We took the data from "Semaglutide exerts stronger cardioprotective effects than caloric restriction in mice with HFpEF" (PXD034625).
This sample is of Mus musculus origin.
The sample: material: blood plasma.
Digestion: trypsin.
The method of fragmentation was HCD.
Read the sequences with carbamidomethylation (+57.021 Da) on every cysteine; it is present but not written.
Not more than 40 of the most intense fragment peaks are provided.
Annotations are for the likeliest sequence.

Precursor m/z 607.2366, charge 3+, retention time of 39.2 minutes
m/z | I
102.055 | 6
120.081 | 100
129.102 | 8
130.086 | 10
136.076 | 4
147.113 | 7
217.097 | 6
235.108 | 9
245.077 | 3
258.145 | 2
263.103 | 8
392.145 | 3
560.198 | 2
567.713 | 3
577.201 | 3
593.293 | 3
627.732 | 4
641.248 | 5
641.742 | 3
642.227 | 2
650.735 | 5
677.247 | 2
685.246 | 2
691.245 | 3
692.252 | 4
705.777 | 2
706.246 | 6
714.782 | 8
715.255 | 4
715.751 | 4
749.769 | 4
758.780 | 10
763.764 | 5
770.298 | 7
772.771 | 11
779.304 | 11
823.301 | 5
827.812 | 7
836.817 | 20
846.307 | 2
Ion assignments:
- y1 +K, 147.113
- y10(2+), 567.713
- y11(2+) +F, 641.248
- y12(2+) +F, 714.782
- y13(2+) +E, 779.304
- y14(2+) +D, 836.817
- b2 +FD, 263.103
- b3 +E, 392.145
- y1-18, 129.102
- y1-17, 130.086
- y6-17, 685.246
- y12-18(2+), 705.777
- y13-18(2+), 770.298
- y14-18(2+), 827.812
- a2, 235.108
- int DE, 245.077
- imm. E, 102.055
- imm. F, 120.081
- imm. Y, 136.076
Rank 1: FDEFFSQGCAPGYEK plus a calcium ion in place of two protons (+37.947 Da), site not determined, 40%